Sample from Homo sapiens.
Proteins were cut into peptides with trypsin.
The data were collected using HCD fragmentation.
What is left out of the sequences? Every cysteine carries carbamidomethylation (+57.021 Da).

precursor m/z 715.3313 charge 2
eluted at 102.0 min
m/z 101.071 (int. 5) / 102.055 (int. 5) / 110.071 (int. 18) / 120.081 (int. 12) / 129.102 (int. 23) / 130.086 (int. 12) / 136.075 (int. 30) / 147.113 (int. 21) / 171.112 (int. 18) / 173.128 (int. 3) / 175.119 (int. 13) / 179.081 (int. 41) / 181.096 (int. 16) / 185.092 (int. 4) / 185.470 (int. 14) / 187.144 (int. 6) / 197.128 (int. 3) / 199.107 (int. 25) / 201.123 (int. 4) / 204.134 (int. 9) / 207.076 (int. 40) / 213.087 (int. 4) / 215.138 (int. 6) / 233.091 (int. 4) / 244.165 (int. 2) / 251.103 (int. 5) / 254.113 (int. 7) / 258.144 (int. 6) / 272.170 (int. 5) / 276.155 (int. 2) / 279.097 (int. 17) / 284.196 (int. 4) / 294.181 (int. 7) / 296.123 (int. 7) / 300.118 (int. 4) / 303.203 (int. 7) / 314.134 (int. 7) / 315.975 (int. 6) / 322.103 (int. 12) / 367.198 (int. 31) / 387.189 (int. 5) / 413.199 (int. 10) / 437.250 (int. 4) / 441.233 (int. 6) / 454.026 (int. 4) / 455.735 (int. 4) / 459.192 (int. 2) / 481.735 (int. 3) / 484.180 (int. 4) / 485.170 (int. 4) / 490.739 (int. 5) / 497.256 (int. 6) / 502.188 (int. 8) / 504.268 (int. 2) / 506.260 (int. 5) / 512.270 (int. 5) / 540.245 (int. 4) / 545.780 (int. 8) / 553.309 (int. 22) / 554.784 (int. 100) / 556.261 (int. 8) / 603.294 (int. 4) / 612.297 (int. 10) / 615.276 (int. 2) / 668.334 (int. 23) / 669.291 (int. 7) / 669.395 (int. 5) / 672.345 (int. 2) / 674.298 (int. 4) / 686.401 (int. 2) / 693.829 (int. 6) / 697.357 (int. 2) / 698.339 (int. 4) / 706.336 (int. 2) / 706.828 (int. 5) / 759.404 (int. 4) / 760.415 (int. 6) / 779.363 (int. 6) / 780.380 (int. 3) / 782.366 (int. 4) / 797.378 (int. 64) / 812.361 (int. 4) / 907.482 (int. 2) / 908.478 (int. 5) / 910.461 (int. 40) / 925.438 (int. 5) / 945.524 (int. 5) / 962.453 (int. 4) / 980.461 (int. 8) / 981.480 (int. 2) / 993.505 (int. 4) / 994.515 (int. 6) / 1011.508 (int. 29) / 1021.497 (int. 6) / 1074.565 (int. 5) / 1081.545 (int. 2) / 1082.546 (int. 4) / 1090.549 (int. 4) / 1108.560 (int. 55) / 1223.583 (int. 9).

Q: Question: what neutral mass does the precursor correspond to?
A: Subtract 1.00728 from the m/z and multiply the result by 2: 1428.648 Da.

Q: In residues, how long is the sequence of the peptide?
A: A total of 11 residues.

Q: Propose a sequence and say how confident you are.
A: [Carbamyl]-YDPTIEDSYRK
Match probability: 99%
Competing matches: -

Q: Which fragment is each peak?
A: 147.113 -> y1 +K; 553.309 -> y4 +SYR; 668.334 -> y5 +D; 797.378 -> y6 +E; 910.461 -> y7 +I; 455.735 -> y7 2+; 1011.508 -> y8 +T; 506.260 -> y8 2+; 1108.560 -> y9 +P; 554.784 -> y9 2+; 1223.583 -> y10 +D; 612.297 -> y10 2+; 207.076 -> b1 +[Carbamyl]-Y; 322.103 -> b2 +D; 129.102 -> y1-H2O; 130.086 -> y1-NH3; 779.363 -> y6-H2O; 993.505 -> y8-H2O; 497.256 -> y8-H2O 2+; 1090.549 -> y9-H2O; 545.780 -> y9-H2O 2+; 603.294 -> y10-H2O 2+; 502.188 -> b4-H2O; 615.276 -> b5-H2O; 179.081 -> a1; 171.112 -> int PT-CO; 181.096 -> int PT-H2O; 185.092 -> int DP-CO; 187.144 -> int TI-CO; 197.128 -> int TI-H2O; 199.107 -> int PT; 213.087 -> int DP; 215.138 -> int TI; 233.091 -> int SY-H2O; 251.103 -> int SY; 296.123 -> int DPT-H2O; 314.134 -> int DPT; 441.233 -> int PTIE; 556.261 -> int PTIED; 102.055 -> immonium E; 136.075 -> immonium Y

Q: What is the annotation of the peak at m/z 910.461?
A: The m/z 910.461 peak is y7, meaning the last 7 residues (IEDSYRK), charge 1+.